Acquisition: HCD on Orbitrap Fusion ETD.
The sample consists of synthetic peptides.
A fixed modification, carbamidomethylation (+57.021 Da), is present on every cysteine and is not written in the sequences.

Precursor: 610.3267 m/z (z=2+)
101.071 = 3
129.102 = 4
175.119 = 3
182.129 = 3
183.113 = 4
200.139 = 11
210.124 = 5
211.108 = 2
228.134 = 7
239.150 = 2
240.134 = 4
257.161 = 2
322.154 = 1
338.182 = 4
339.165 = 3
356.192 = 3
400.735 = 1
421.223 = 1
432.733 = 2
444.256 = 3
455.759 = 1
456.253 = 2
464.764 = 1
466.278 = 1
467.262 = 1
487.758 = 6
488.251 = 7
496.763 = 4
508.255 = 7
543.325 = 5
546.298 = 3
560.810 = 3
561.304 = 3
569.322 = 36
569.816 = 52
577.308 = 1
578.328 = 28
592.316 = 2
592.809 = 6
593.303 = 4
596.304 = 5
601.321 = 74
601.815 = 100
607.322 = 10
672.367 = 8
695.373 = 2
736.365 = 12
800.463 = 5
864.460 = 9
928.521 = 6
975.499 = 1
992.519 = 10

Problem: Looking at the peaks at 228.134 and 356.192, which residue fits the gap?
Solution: Subtraction gives 128.058, which matches the residue mass of glutamine (Q) (128.059).

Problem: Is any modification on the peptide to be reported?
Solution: Yes, the following: oxidation on M9.

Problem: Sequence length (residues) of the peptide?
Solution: The peptide is 10 residues long.

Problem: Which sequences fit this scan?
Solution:
* QVQKEVSVM(ox)R - near certain

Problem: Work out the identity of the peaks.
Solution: a1 101.071 | y1 175.119 | a2 200.139 | b2-H2O 210.124 | b2-NH3 211.108 | b2 228.134 | internal QK 257.161 | y2 322.154 | b3-H2O 338.182 | b3-NH3 339.165 | b3 356.192 | y7-CH4SO^2+ 400.735 | y3 421.223 | y7^2+ 432.733 | y4-CH4SO 444.256 | y8-CH4SO^2+ 464.764 | b4-H2O 466.278 | b4-NH3 467.262 | y8-H2O^2+ 487.758 | y8-NH3^2+ 488.251 | y8^2+ 496.763 | y4 508.255 | y5-CH4SO 543.325 | y9^2+ 546.298 | precursor-CH4SO^2+ 578.328 | b5-NH3 596.304 | precursor-H2O^2+ 601.321 | precursor-NH3^2+ 601.815 | y5 607.322 | y6-CH4SO 672.367 | b6-NH3 695.373 | y6 736.365 | y7-CH4SO 800.463 | y7 864.460 | y8-CH4SO 928.521 | y8-NH3 975.499 | y8 992.519

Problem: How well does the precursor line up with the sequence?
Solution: Compared with the calculated m/z (610.3268), the error amounts to -0.2 ppm.

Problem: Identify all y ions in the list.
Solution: y1, y2, y3, y4, y5, y6, y7, y8 and y9.

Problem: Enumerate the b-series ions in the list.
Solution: b2 and b3.

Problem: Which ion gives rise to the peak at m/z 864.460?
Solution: That's y7 at m/z 864.460, in other words the last 7 residues (KEVSVMR), charge 1+.